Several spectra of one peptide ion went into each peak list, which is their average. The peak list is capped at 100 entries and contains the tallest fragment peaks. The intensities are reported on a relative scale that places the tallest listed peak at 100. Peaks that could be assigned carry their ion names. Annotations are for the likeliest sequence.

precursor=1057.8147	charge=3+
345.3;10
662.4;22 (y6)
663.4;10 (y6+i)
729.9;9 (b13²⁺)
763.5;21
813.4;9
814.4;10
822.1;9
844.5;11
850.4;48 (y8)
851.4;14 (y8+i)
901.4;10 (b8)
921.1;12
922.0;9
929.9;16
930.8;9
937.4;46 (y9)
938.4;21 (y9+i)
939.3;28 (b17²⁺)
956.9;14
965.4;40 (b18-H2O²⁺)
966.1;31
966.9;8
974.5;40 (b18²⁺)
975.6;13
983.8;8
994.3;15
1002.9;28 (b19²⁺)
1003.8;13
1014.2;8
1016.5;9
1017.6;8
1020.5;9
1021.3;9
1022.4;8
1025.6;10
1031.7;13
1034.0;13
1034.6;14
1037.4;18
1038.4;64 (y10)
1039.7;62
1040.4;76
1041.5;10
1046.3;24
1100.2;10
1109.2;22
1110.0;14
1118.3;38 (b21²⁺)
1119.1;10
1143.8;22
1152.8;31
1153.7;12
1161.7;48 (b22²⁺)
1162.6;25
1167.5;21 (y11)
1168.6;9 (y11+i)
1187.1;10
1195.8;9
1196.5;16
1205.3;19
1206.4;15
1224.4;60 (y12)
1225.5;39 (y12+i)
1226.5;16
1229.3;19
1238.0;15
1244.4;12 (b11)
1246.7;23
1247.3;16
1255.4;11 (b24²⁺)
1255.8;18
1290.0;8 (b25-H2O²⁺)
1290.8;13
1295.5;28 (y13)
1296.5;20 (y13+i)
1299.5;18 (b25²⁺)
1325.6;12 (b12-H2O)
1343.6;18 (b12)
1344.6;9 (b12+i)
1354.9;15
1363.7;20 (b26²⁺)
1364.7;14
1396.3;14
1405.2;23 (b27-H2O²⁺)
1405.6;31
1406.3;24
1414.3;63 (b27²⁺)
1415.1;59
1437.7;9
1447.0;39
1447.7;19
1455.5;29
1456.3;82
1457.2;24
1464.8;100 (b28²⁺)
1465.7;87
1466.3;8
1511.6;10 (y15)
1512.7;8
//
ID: ERTDLTQGDEVVDTTSEAGETSSTSETTPK
Est. probability: 0.99
Formula: C126H207N35O60
Calculated mass: 3170.4222 Da
Backbone bonds with an ion: 16 of 29
Order taken from the database: E1-G8, D9-V11, S16-E17, S23-T24, P29-K30

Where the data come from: The material is from Rattus norvegicus. Fragmentation was carried out by CID. The fragment scans are low resolution (about ±0.5 m/z).